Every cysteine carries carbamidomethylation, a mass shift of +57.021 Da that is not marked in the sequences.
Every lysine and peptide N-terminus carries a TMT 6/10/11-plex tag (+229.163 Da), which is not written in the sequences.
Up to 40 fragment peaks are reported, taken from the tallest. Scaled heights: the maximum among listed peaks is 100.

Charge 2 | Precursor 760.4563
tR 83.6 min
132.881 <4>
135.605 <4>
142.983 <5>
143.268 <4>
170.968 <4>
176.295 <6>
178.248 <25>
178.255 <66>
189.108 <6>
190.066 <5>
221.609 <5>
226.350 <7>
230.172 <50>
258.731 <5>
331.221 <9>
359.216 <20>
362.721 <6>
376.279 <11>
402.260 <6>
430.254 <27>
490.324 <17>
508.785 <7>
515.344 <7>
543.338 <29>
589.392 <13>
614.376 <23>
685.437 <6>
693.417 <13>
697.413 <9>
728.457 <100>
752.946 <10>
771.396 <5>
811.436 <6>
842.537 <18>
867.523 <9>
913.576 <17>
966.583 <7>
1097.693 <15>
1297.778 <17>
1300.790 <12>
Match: EALAM(ox)GLVNK (very high)
Theoretical neutral mass: 1518.8845 Da
Precursor error: +8.9 ppm
Cleavages seen: 7 of 9
Species: Desulfitobacterium hafniense
Explained peaks:
cleaved tag	230.172
a1	331.221
b1	359.216
y1	376.279
a2	402.260
b2	430.254
y2	490.324
a3	515.344
b3	543.338
y3	589.392
b4	614.376
b5-CH4SO	697.413
precursor-CH4SO^2+	728.457
y6-CH4SO	842.537
b7-CH4SO	867.523
y7-CH4SO	913.576
y9-CH4SO	1097.693

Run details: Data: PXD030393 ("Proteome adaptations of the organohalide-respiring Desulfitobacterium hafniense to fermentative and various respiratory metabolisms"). Taxonomy: Desulfitobacterium hafniense DCB-2. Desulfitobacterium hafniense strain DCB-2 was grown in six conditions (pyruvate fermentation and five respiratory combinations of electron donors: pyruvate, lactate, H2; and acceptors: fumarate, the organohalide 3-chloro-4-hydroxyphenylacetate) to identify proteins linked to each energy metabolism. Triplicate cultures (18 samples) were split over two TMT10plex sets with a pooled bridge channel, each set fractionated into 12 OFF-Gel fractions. Cell pellets sonicated, SDS-solubilised, FASP digestion with Lys-C/trypsin, TMT10plex labelling, pooled, OFF-Gel fractionation into 12 fractions; nano RP C18 LC on Orbitrap Fusion Lumos, top-speed DDA with HCD. The proteins had been digested by trypsin. Instrument: Orbitrap Fusion Lumos; fragmentation: HCD.